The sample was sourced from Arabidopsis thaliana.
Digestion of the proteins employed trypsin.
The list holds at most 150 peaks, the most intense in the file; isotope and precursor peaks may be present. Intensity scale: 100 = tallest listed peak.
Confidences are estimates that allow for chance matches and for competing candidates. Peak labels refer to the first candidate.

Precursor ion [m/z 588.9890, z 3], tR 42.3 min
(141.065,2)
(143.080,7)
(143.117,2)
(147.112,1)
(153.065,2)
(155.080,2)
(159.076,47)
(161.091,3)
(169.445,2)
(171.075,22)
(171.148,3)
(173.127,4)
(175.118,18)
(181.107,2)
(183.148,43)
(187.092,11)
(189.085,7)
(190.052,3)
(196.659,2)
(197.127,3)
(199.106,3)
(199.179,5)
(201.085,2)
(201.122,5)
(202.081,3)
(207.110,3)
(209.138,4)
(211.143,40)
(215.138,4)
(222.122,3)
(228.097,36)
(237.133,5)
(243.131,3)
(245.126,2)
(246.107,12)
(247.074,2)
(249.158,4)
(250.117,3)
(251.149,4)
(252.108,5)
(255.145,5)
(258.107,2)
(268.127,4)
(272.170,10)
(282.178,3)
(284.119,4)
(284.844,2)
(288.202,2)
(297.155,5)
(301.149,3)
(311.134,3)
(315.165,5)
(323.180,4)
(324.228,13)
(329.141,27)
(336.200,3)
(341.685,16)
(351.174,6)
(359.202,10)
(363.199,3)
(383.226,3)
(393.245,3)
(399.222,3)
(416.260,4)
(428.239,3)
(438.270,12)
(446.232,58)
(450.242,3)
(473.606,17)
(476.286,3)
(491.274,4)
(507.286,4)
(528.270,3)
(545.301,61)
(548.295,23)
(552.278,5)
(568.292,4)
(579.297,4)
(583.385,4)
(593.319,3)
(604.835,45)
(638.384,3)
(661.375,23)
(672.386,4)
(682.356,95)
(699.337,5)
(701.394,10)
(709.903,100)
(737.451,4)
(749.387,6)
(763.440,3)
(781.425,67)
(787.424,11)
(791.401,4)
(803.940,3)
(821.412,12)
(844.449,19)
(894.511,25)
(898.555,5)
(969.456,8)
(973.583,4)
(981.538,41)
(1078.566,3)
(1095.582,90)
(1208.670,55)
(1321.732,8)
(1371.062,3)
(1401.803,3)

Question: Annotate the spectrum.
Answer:
m/z 709.903: y13^2+
m/z 682.356: y6
m/z 1095.582: y10
m/z 781.425: y7
m/z 545.301: y5
m/z 446.232: y4
m/z 1208.670: y11
m/z 159.076: b2
m/z 604.835: y11^2+
m/z 183.148: PL-CO internal
m/z 981.538: y9
m/z 211.143: PL internal
m/z 228.097: b3-H2O
m/z 329.141: b4-H2O
m/z 894.511: y8
m/z 661.375: y12^2+
m/z 548.295: y10^2+
m/z 171.075: ST-H2O internal
m/z 175.118: y1
m/z 341.685: y6^2+
m/z 324.228: PLL internal
m/z 438.270: PLLN internal
m/z 246.107: b3
m/z 359.202: y3
m/z 272.170: y2
m/z 701.394: y13-NH3^2+
m/z 189.085: ST internal
m/z 315.165: LNS internal
m/z 297.155: LNS-H2O internal
m/z 201.122: SL internal
m/z 237.133: VH internal
m/z 255.145: y2-NH3
m/z 507.286: y14^3+
m/z 491.274: y9^2+
m/z 209.138: VH-CO internal
m/z 173.127: SL-CO internal
m/z 161.091: ST-CO internal
m/z 1078.566: y10-NH3
m/z 803.940: y15^2+
m/z 202.081: NS internal
m/z 528.270: y5-NH3
m/z 638.384: PLLNSL internal
m/z 399.222: STPL internal
m/z 199.106: TP internal
m/z 336.200: VHV internal
m/z 141.065: b2-H2O

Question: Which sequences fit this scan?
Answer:
1) SASTPLLNSLVHVSSPR [0.99]